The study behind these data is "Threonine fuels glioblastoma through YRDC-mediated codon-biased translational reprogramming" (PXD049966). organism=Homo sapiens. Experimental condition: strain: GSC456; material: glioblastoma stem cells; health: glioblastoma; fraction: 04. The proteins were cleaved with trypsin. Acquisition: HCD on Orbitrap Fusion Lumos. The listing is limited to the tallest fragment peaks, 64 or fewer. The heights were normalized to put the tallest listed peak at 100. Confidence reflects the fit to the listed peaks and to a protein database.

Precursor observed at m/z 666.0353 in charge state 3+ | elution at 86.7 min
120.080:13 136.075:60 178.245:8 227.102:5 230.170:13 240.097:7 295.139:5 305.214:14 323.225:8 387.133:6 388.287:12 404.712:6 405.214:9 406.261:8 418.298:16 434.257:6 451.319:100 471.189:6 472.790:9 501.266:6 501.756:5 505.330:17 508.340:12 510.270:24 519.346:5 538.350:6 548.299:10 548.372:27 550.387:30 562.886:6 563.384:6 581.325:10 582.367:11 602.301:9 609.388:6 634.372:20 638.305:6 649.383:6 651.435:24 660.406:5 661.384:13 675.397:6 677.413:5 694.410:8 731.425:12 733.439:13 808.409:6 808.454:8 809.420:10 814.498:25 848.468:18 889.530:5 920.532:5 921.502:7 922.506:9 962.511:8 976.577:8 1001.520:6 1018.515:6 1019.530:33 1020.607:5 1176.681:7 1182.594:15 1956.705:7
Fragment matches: imm Y at 136.075, intact tag at 305.214, b1 at 418.298, y1 at 451.319, b2 at 519.346, y2 at 550.387, b3 at 634.372, y3 at 651.435, b4 at 733.439, y4 at 814.498, b5 at 848.468, b6 at 962.511, b7-H2O at 1001.520, b7 at 1019.530, b8 at 1182.594
Best hit: [TMTpro]-ITDVDNGYYTVK[TMTpro] - firm, 99%
Modified residues: a TMTpro tag on the N-terminus and a TMTpro tag on K12
Matched intensity: 48%
Cleavages seen: 11 of 11
Source protein: Zinc finger CCCH-type with G patch domain-containing protein (ZGPAT, Q8N5A5)
Position in protein: 238-249
Species: Homo sapiens
Measured neutral mass: 1995.084 Da